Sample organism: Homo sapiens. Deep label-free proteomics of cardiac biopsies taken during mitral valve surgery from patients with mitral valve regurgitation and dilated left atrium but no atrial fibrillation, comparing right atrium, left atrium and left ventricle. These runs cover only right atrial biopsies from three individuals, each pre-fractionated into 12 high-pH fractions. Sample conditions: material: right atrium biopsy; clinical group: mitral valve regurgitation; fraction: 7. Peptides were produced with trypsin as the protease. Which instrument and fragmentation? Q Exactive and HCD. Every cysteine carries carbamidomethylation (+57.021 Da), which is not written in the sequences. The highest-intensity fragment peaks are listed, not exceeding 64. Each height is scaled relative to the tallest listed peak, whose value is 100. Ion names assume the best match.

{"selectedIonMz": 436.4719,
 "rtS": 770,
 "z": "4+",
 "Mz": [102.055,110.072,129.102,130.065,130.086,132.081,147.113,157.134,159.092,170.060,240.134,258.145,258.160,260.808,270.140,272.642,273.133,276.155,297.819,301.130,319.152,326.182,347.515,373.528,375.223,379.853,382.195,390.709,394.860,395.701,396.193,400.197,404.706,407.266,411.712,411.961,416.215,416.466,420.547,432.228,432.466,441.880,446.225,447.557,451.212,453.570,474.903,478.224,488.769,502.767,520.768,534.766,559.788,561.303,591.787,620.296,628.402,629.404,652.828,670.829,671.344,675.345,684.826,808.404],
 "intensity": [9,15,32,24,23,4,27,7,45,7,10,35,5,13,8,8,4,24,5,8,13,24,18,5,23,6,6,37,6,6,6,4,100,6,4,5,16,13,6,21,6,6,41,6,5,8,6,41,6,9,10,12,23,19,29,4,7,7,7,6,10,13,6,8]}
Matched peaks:
* 147.113 = y1
* 276.155 = y2
* 375.223 = y3
* 561.303 = y4
* 675.345 = y5
* 671.344 = b5
* 808.404 = b6
* 404.706 = b6++
* 270.140 = b6+++
* 478.224 = b7++
* 319.152 = b7+++
* 534.766 = b8++
* 591.787 = b9++
* 394.860 = b9+++
* 684.826 = b10++
* 129.102 = y1-H2O
* 130.086 = y1-NH3
* 258.145 = y2-H2O
* 272.642 = y4-NH3++
* 395.701 = b6-H2O++
* 396.193 = b6-NH3++
* 273.133 = internal NW-CO
* 301.130 = internal NW
* 400.197 = internal NWV
* 102.055 = E immonium
* 110.072 = H immonium
* 159.092 = W immonium
Leading candidate: RKEQEHM[Oxidation]INWVEK - 0.99
Modifications: oxidation on M7; Elemental formula: C75H119N23O23S; Calculated monoisotopic mass: 1741.8570 Da; Precursor mass error: +0.9 ppm; Explained intensity: 57%; Bond coverage: 8 of 12; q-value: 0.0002; From protein: ATP synthase peripheral stalk subunit b, mitochondrial (ATP5PB, P24539); Precursor neutral mass: 1741.858 Da